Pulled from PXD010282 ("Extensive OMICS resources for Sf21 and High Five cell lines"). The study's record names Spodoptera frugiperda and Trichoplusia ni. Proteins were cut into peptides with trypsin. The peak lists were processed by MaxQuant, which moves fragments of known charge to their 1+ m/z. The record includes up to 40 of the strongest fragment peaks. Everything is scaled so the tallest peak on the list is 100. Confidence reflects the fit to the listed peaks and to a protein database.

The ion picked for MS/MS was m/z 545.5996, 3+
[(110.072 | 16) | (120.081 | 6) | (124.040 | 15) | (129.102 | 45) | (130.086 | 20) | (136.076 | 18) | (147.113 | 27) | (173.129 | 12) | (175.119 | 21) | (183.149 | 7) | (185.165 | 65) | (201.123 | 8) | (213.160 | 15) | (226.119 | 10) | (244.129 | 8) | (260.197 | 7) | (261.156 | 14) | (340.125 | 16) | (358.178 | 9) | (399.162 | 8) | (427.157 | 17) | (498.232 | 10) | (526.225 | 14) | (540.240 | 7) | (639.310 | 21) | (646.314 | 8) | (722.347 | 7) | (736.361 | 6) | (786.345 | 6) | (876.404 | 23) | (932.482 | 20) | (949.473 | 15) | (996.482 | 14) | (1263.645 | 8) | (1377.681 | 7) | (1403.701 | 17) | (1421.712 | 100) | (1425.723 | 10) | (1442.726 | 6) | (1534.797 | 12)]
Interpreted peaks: 147.113 is y1 +K, 261.156 is y2 +N, 786.345 is y6, 201.123 is b2 +LS, 540.240 is b5 +SDH, 639.310 is b6 +V, 736.361 is b7 +P, 996.482 is b9 +IM(ox), 129.102 is y1-H2O, 130.086 is y1-NH3, 244.129 is y2-NH3, 722.347 is y6-CH4SO, 932.482 is y8-CH4SO, 173.129 is a2, 340.125 is int. SDH, 358.178 is int. PIM(ox), 427.157 is int. SSDH, 110.072 is imm(H), 136.076 is imm(Y)
Peptide matches: {"LSSDHVPIM(ox)YTNNK": "99%"}
Chemical formula: C70H111N19O24S
Mass error: -0.0 ppm
Bonds covered: 8 of 13
Order not fixed by the main ion series: L1-S2, S3-H5, Y10-N12